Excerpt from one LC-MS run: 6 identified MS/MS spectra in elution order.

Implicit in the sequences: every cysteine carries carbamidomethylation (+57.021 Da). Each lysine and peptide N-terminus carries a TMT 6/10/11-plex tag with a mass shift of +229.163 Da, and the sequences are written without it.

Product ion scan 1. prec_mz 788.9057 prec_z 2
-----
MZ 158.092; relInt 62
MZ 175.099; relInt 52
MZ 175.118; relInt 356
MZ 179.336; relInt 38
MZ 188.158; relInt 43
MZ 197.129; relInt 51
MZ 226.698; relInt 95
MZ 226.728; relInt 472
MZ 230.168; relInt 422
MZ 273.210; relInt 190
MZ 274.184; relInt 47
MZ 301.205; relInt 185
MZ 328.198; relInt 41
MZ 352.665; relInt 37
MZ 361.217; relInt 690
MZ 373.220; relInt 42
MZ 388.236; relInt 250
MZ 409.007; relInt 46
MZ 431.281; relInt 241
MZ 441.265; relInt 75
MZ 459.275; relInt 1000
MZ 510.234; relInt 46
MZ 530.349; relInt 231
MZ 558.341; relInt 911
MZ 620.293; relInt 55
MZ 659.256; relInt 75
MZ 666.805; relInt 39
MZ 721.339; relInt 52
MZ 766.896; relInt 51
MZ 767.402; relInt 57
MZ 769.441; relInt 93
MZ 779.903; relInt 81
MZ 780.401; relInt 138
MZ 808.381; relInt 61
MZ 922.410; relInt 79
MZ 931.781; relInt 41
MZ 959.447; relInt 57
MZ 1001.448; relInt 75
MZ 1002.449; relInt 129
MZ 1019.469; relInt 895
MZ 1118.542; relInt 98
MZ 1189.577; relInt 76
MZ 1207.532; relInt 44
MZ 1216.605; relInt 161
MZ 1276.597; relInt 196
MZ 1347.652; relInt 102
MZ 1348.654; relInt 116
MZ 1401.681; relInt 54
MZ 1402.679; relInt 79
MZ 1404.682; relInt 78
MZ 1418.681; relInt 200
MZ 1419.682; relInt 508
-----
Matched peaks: {"y1-NH3": 158.092, "y1": 175.118, "internal VP": 197.129, "tag ion": 230.168, "a1": 273.210, "y2": 274.184, "b1": 301.205, "y7-NH3^2": 352.665, "y3": 361.217, "b2": 388.236, "a3": 431.281, "b3-H2O": 441.265, "b3": 459.275, "y10^2": 510.234, "a4": 530.349, "b4": 558.341, "y6": 620.293, "y7": 721.339, "b6": 769.441, "prec-H2O^2": 779.903, "prec-NH3^2": 780.401, "y8": 808.381, "y9": 922.410, "y10-H2O": 1001.448, "y10-NH3": 1002.449, "y10": 1019.469, "y11": 1118.542, "y12": 1189.577, "b11": 1216.605, "y13": 1276.597, "b13": 1402.679}
Sequence: ASAVPNSTGSDSVR 0.99

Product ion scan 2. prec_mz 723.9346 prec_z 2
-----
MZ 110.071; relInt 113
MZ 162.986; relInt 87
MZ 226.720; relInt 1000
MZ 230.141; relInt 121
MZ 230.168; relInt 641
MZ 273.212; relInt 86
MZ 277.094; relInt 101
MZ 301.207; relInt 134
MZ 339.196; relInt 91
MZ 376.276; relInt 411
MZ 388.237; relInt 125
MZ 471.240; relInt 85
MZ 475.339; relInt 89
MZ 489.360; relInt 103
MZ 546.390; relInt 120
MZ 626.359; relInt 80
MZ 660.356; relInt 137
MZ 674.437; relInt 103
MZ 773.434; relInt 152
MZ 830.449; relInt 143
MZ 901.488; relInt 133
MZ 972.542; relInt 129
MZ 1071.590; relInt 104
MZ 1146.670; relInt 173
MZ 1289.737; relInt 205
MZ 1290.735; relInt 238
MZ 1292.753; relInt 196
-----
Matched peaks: {"tag ion": 230.168, "a1": 273.212, "b1": 301.207, "y1": 376.276, "b2": 388.237, "y2": 475.339, "y3": 546.390, "b6": 660.356, "y5": 674.437, "b7": 773.434, "b8": 830.449, "b9": 901.488, "b10": 972.542, "b11": 1071.590, "y11": 1146.670}
Sequence: ASAGGSIGAAVK 0.99

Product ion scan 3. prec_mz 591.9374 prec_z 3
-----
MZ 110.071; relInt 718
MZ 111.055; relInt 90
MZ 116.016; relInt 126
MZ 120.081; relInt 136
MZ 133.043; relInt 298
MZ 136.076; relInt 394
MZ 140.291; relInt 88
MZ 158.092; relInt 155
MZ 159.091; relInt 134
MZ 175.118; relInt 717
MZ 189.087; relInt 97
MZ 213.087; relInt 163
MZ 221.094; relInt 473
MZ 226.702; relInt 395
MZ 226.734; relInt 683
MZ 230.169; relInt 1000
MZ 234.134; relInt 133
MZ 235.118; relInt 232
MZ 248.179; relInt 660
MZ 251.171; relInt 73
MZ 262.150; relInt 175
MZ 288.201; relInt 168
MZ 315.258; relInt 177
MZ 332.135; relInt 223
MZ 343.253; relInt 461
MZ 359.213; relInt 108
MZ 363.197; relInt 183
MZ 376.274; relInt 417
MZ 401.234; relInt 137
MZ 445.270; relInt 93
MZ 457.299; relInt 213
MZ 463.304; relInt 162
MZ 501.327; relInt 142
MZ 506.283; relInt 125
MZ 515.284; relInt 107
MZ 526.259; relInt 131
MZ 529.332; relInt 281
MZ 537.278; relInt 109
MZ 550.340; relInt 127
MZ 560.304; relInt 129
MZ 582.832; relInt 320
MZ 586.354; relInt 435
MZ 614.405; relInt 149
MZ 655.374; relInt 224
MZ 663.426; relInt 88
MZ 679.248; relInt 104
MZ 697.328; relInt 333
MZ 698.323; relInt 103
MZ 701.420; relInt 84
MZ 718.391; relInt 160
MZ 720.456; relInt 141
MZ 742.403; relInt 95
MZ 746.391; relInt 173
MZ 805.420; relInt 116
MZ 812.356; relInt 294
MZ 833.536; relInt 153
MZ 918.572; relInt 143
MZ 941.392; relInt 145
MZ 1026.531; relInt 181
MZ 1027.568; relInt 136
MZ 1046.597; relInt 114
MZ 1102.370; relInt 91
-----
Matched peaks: {"imm C(cam)": 133.043, "imm Y": 136.076, "y1-NH3": 158.092, "imm W": 159.091, "y1": 175.118, "tag ion": 230.169, "y2": 262.150, "a1": 315.258, "b1": 343.253, "y3": 363.197, "y4": 526.259, "b2": 529.332, "b3": 586.354, "y6": 697.328, "y6 isotope": 698.323, "a4": 718.391, "b4": 746.391, "y7": 812.356, "y8": 941.392}
Sequence: IWGCSEDGNYTSR 0.99

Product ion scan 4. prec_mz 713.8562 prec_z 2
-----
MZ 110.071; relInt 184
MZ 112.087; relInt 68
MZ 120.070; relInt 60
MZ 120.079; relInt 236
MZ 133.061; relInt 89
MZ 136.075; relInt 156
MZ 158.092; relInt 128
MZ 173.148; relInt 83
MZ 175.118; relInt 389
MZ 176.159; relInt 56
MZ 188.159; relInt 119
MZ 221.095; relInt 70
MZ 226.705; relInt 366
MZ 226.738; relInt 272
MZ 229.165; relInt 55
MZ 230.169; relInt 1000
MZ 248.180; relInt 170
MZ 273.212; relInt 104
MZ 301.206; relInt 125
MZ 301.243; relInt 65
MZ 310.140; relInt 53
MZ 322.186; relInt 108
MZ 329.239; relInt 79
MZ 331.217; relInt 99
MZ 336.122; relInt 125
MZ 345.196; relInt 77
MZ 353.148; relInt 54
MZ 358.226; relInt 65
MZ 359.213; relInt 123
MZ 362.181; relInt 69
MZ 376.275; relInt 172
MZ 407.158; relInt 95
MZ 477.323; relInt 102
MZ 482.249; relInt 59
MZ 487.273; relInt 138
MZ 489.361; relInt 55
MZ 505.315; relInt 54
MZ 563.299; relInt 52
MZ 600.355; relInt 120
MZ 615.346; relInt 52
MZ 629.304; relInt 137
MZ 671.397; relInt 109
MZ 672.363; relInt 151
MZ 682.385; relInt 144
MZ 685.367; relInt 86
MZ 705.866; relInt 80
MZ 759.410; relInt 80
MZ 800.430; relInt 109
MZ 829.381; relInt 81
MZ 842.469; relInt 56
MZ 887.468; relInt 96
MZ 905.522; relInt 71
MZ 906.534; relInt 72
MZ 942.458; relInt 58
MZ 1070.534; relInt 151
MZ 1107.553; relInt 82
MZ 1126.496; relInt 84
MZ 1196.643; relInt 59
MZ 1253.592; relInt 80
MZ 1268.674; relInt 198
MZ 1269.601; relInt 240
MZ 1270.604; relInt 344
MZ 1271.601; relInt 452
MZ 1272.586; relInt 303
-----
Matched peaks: {"imm R-NH3": 112.087, "imm Y": 136.075, "y1-NH3": 158.092, "y1": 175.118, "tag ion": 230.169, "a1": 273.212, "b1": 301.206, "b4": 615.346, "b5": 672.363, "b7": 842.469, "y10": 1126.496}
Sequence: AWGAGIGCSYR 0.99

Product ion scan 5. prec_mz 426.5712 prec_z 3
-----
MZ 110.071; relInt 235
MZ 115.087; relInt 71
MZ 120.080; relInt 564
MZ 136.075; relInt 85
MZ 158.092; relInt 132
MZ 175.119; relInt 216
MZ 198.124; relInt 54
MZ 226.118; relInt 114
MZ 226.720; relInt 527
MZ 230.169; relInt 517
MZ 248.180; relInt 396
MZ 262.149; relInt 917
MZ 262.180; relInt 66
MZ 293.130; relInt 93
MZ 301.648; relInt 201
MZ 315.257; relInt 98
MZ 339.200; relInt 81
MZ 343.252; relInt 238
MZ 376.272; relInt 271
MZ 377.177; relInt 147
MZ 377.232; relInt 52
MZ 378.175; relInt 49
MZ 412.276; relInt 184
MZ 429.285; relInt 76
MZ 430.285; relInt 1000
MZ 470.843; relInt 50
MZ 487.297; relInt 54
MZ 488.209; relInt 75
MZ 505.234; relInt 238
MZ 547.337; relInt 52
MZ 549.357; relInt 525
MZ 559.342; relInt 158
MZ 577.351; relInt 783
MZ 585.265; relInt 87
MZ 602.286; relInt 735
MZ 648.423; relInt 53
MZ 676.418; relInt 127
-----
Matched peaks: {"imm F": 120.080, "y1-NH3": 158.092, "y1": 175.119, "internal PQ-CO": 198.124, "internal PQ": 226.118, "tag ion": 230.169, "y2": 262.149, "y5-NH3^2": 293.130, "y5^2": 301.648, "a1": 315.257, "b1": 343.252, "y3": 377.177, "y3 isotope": 378.175, "b2-H2O": 412.276, "b2": 430.285, "y4-NH3": 488.209, "y4": 505.234, "a3": 549.357, "b3-H2O": 559.342, "b3": 577.351, "y5-NH3": 585.265, "y5": 602.286, "a4": 648.423, "b4": 676.418}
Sequence: ISFVPQDSR 0.99

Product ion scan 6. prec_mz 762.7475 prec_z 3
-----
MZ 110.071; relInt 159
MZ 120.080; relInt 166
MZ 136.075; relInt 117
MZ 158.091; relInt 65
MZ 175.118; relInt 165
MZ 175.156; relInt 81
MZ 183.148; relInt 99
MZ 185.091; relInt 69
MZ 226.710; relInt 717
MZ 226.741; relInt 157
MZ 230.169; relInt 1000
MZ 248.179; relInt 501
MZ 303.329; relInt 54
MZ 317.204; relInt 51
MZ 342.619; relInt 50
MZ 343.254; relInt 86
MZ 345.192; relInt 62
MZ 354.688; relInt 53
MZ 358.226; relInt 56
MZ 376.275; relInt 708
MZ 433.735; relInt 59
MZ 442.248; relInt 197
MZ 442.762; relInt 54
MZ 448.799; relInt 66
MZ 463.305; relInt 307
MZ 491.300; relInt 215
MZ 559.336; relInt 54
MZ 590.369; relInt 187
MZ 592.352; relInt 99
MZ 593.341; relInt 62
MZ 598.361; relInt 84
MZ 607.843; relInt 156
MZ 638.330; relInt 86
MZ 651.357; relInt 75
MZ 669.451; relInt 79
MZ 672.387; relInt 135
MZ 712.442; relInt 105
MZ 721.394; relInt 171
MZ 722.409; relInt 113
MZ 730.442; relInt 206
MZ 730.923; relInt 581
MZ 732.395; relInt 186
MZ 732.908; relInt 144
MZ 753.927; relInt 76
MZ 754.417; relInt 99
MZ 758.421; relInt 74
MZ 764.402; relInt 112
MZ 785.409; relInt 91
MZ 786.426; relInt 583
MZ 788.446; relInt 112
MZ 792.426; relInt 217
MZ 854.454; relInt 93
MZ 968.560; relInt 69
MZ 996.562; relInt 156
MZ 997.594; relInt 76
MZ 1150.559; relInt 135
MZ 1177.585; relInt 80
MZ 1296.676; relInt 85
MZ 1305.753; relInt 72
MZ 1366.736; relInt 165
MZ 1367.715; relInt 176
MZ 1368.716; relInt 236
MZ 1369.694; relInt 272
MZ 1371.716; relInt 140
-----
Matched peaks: {"tag ion": 230.169, "y1": 376.275, "y2": 463.305, "y3": 592.352, "b6": 672.387, "y4": 721.394, "y4 isotope": 722.409, "b7": 786.426, "y5": 792.426, "a9": 968.560, "b9": 996.562, "y9": 1177.585}
Sequence: GLGTGGNPLLGEQAAEESK 0.99

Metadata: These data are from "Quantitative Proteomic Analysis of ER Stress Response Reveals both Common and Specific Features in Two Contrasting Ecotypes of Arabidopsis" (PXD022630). Sampled organism(s): Arabidopsis thaliana. Sample details: material: whole seedlings. The digesting enzyme was trypsin. Instrument = Q Exactive; fragmentation = HCD.